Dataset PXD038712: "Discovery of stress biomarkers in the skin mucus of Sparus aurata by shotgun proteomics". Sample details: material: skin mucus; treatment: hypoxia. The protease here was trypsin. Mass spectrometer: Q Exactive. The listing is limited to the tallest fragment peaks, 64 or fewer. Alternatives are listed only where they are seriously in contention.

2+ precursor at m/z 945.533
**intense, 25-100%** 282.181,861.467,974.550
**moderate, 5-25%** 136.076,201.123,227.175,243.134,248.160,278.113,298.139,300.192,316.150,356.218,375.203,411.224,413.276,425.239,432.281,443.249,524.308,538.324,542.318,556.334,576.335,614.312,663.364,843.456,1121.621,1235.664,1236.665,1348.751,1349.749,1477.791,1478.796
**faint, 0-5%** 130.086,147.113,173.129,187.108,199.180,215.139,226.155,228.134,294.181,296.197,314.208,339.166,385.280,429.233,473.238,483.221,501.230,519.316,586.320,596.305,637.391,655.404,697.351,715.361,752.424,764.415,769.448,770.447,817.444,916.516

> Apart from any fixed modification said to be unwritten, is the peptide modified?
No reportable modification.

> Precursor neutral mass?
That works out to 1889.051 Da: (m/z − 1.00728) × 2.

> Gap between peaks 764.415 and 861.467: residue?
Spacing 97.052 -> proline (P), residue mass 97.053.

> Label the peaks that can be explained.
147.113 (y1), 248.160 (y2), 432.281 (y4), 519.316 (y5), 576.335 (y6), 663.364 (y7), 764.415 (y8), 861.467 (y9), 974.550 (y10), 1121.621 (y11), 1235.664 (y12), 1348.751 (y13), 1477.791 (y14), 187.108 (b2), 300.192 (b3), 413.276 (b4), 542.318 (b5), 655.404 (b6), 769.448 (b7), 916.516 (b8), 130.086 (y1-NH3), 843.456 (y9-H2O), 282.181 (b3-H2O), 524.308 (b5-H2O), 637.391 (b6-H2O), 752.424 (b7-NH3), 385.280 (a4), 173.129 (int SL-CO), 199.180 (int LL-CO), 201.123 (int SL), 215.139 (int LT), 227.175 (int LL), 228.134 (int LN), 243.134 (int LE), 296.197 (int SLL-H2O), 314.208 (int SLL), 356.218 (int LLE), 375.203 (int LNF), 443.249 (int SLLE), 501.230 (int PTSGSA), 1236.665 (y12 isotope), 1349.749 (y13 isotope)

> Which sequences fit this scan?
VSLLELNFLPTSGSALTK
Estimated confidence: 99%

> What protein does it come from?
26S proteasome non-ATPase regulatory subunit 8 (PSMD8, A0A671XM59), residues 36 to 53.

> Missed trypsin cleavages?
Zero missed sites.

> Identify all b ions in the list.
b2, b3, b4, b5, b6, b7 and b8.